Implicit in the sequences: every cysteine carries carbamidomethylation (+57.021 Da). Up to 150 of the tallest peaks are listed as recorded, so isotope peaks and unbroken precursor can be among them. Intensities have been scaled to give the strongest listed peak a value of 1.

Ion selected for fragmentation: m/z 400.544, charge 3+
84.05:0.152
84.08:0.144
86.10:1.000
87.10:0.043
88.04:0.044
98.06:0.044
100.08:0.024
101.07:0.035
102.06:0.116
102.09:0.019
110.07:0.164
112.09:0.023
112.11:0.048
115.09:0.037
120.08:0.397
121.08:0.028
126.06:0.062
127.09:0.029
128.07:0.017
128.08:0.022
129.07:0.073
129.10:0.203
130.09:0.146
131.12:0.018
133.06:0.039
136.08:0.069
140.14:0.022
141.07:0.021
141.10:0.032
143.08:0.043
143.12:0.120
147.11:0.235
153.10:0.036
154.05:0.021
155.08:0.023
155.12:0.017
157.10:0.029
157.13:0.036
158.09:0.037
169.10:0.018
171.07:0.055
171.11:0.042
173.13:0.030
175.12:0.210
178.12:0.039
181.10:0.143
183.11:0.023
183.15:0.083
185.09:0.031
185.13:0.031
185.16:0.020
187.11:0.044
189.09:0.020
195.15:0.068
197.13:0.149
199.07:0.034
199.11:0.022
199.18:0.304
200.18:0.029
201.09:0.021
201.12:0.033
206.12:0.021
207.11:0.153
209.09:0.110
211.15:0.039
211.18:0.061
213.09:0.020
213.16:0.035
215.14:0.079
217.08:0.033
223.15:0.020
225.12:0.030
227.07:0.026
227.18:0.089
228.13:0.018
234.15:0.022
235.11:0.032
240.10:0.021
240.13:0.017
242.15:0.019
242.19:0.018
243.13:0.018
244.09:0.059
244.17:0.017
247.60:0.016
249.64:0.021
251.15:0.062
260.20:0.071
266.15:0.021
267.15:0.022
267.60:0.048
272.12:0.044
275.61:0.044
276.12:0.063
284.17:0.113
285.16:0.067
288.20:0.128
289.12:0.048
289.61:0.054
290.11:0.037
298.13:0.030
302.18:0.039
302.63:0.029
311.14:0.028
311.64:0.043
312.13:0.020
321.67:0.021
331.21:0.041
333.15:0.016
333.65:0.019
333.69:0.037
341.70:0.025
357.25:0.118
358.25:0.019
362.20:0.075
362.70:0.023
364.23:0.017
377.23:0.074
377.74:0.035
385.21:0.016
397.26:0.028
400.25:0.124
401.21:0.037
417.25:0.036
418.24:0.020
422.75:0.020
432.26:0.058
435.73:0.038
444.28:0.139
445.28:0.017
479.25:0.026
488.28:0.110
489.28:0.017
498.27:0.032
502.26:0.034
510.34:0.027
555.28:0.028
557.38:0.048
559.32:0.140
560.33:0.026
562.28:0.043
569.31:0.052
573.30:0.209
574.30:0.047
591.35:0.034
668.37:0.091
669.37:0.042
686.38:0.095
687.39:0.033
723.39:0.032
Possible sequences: {"EISFGPHSVAR": "99%"}
PTMs: none | Molecular formula: C53H82N16O16 | Monoisotopic mass: 1198.6095 Da | Backbone bonds with an ion: 7 of 10 | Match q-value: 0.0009 | Protein's organism: Caenorhabditis elegans | Order taken from the database: E1-I2, S8-A10
Explained peaks:
175.12  y1
432.26  y4
569.31  y5
285.16  y5 2+
333.69  y6 2+
723.39  y7
362.20  y7 2+
435.73  y8 2+
479.25  y9 2+
243.13  b2
158.09  y1-NH3
225.12  b2-H2O
102.06  a1
215.14  a2
84.05  immonium E-H2O
86.10  immonium L/I
110.07  immonium H
112.09  immonium R-NH3
120.08  immonium F
87.10  immonium L/I M+1
121.08  immonium F M+1
362.70  y7 2+ M+1

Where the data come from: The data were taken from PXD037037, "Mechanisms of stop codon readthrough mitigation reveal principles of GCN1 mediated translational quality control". Organisms in this study: Caenorhabditis elegans and Homo sapiens. The peptides come from proteins digested with trypsin. Mass spectrometer: Q Exactive HF. Fragmentation method: HCD.